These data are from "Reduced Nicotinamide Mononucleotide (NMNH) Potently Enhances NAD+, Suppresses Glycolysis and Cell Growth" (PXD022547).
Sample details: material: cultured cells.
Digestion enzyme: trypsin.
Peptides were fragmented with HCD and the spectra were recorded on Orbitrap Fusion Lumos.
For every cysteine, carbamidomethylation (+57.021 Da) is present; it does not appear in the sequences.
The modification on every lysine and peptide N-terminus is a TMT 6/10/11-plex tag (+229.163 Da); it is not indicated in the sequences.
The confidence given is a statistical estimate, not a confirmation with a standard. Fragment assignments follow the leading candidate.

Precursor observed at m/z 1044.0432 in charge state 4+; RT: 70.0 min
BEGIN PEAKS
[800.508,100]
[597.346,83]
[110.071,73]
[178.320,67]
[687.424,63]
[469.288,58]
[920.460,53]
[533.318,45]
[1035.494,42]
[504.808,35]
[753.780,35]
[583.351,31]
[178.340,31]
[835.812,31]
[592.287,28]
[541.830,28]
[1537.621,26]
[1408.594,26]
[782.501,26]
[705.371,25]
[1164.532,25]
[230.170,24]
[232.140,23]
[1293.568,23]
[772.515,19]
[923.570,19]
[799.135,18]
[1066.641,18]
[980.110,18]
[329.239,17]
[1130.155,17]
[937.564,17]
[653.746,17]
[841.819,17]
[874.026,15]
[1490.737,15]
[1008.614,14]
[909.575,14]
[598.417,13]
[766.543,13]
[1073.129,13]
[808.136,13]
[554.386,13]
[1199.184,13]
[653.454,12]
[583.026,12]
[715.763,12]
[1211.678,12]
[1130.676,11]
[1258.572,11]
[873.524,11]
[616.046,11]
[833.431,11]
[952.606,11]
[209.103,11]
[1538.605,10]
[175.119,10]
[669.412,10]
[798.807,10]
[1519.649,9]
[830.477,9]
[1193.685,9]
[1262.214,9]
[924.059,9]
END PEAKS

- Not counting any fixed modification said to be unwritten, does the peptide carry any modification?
  No, none.

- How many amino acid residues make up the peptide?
  The peptide is 34 residues long.

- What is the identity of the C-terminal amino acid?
  Residue: arginine (R).

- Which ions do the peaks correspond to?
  [(110.071, "immonium H"), (175.119, "y1"), (209.103, "int. HA"), (230.170, "tag ion"), (232.140, "y2"), (329.239, "b1"), (469.288, "b7 2+"), (504.808, "b8 2+"), (533.318, "b9 2+"), (554.386, "int. PVK"), (583.026, "b13 3+"), (592.287, "y5"), (597.346, "b10 2+"), (616.046, "b14 3+"), (653.454, "int. PVKV"), (653.746, "b15 3+"), (669.412, "b5-H2O"), (687.424, "b5"), (705.371, "y6"), (715.763, "b17 3+"), (753.780, "b18 3+"), (766.543, "int. PVKVL"), (772.515, "a6"), (782.501, "b6-H2O"), (800.508, "b6"), (808.136, "b19 3+"), (833.431, "y7"), (841.819, "b20 3+"), (874.026, "b13 2+"), (909.575, "a7"), (920.460, "y8"), (923.570, "b14 2+"), (937.564, "b7"), (980.110, "b15 2+"), (1008.614, "b8"), (1035.494, "y9"), (1073.129, "b17 2+"), (1130.155, "b18 2+"), (1164.532, "y10"), (1193.685, "b10"), (1211.678, "b19 2+"), (1262.214, "b20 2+"), (1293.568, "y11"), (1408.594, "y12"), (1490.737, "y24 2+"), (1519.649, "y13-H2O"), (1537.621, "y13")]

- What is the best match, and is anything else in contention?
  1) VLSGTIHAGQPVKVLGENYTLEDEEDSQICTVGR, 99%